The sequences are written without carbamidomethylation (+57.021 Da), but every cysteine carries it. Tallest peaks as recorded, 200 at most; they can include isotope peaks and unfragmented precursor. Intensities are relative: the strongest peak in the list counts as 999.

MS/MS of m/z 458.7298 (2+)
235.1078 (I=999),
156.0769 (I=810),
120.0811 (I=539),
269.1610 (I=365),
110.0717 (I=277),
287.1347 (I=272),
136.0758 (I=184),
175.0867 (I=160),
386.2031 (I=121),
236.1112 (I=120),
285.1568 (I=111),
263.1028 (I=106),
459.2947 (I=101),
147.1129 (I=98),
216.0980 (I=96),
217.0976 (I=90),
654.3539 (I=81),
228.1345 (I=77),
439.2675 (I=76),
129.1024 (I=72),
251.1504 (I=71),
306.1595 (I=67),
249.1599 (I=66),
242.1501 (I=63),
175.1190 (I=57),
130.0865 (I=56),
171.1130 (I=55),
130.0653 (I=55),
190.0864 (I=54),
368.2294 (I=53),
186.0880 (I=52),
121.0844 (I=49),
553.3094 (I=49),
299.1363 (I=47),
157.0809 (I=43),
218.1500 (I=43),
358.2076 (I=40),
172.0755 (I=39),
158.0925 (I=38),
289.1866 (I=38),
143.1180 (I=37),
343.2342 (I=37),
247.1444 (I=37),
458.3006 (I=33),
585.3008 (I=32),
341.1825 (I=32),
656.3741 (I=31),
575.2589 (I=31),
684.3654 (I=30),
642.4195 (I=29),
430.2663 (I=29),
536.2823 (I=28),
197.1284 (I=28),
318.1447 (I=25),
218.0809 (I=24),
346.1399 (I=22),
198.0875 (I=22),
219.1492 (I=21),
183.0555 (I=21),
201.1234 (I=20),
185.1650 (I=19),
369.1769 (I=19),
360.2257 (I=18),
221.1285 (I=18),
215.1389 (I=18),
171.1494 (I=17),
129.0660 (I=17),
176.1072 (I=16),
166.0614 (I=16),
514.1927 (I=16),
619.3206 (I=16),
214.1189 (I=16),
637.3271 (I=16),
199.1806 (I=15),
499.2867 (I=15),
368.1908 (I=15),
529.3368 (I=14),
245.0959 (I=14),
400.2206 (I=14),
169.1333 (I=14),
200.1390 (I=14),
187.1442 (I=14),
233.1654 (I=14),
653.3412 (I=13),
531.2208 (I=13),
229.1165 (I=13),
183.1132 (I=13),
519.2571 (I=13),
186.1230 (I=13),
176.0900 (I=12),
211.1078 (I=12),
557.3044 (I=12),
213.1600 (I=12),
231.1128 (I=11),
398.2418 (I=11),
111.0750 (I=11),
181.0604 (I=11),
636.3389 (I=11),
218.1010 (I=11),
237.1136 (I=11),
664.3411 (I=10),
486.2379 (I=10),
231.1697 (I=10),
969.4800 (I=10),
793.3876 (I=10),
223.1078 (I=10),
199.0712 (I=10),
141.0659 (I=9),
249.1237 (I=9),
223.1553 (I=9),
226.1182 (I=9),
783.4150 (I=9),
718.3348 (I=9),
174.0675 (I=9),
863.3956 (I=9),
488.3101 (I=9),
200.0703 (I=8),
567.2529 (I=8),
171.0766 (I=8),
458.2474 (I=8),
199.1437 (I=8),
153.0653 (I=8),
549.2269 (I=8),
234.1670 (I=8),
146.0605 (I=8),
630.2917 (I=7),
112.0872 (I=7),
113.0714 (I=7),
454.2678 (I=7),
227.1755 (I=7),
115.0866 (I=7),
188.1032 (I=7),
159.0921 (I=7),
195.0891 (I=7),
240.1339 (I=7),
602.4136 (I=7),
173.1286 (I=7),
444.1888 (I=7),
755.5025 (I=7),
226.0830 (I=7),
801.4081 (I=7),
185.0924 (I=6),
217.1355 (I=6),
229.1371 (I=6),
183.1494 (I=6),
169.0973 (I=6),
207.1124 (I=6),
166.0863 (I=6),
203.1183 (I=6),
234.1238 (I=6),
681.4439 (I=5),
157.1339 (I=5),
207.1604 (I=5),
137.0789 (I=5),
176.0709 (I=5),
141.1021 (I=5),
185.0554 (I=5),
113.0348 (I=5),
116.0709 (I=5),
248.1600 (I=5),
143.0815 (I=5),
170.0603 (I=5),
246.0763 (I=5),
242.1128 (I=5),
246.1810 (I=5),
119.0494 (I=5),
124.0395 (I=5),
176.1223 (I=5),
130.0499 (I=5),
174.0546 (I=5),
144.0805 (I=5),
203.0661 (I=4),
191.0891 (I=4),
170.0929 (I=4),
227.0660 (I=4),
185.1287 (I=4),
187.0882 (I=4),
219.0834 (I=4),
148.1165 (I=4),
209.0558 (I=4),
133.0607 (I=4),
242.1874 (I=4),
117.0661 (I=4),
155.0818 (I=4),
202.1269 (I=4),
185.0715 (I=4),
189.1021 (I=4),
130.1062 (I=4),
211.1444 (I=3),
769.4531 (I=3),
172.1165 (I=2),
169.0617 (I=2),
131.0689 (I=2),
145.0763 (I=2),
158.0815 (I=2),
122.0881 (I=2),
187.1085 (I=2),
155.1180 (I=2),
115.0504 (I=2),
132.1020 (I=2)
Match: DFTNAVIH
Confidence: 99%
Modifications: none; Theoretical neutral mass: 915.4450 Da; Mass error: +0.0 ppm; Share of listed intensity explained: 62%; Cleavages seen: 6 of 7; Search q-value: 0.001; Precursor neutral mass: 915.445 Da; Termini: one end was not made by the enzyme; Residues the ladder does not order: D1-F2
Peak labels: 156.0769 = y1, 269.1610 = y2, 368.2294 = y3, 439.2675 = y4, 553.3094 = y5, 654.3539 = y6, 263.1028 = b2, 549.2269 = b5, 251.1504 = y2-H2O, 536.2823 = y5-NH3, 637.3271 = y6-NH3, 783.4150 = y7-H2O, 346.1399 = b3-H2O, 531.2208 = b5-H2O, 630.2917 = b6-H2O, 235.1078 = a2, 143.1180 = internal AV-CO, 158.0925 = internal NA-CO, 171.1130 = internal AV, 185.1650 = internal VI-CO, 186.0880 = internal NA, 188.1032 = internal TN-CO, 198.0875 = internal TN-H2O, 213.1600 = internal VI, 216.0980 = internal TN, 221.1285 = internal FT-CO, 231.1128 = internal FT-H2O, 249.1237 = internal FT, 285.1568 = internal NAV, 287.1347 = internal TNA, 386.2031 = internal TNAV, 398.2418 = internal NAVI, 110.0717 = immonium H, 120.0811 = immonium F, 111.0750 = immonium H M+1, 121.0844 = immonium F M+1, 122.0881 = immonium F M+2, 157.0809 = y1 M+1, 172.1165 = internal AV M+1, 236.1112 = a2 M+1, 237.1136 = a2 M+2

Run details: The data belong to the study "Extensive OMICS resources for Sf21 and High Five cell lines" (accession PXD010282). The study's record names Spodoptera frugiperda and Trichoplusia ni. Digestion enzyme: trypsin. Charge deconvolution was applied to those fragments whose charge was readable.